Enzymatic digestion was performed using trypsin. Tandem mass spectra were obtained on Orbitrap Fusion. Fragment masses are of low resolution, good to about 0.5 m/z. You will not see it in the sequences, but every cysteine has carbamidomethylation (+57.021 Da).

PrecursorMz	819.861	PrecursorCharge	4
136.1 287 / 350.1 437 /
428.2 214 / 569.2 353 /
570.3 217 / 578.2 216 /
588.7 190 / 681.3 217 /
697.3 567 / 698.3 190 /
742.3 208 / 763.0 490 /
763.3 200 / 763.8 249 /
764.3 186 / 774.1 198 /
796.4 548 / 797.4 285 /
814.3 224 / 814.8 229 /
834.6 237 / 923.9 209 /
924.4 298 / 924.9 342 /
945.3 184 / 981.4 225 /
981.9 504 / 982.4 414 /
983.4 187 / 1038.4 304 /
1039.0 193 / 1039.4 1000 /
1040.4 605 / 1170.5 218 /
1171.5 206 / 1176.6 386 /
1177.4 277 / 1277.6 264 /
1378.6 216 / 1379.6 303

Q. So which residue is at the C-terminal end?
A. Arginine, symbol R.

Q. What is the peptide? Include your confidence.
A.
1) SDM[+15.9949]VEYFGEQLDGYTFTTHGWVQSYGSR - 0.99

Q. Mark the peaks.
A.
569.2: y5
697.3: y6
796.4: y7
982.4: y8
1039.4: y9
1176.6: y10
588.7: y10++
1277.6: y11
1378.6: y12
763.3: y13++
814.3: y14++
923.9: y16++
981.9: y17++
1038.4: y18++
350.1: b3
578.2: b5
945.3: b8
136.1: imm(Y)
698.3: y6 iso1
797.4: y7 iso1
983.4: y8 iso1
1040.4: y9 iso1
1177.4: y10 iso1

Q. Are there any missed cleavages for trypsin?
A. There are none.

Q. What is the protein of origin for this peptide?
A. 5-methyltetrahydropteroyltriglutamate--homocysteine methyltransferase (metE, Q117R7), residues 479 to 506.

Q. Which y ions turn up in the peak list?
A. y5, y6, y7, y8, y9, y10, y11, y12, y13, y14, y16, y17 and y18.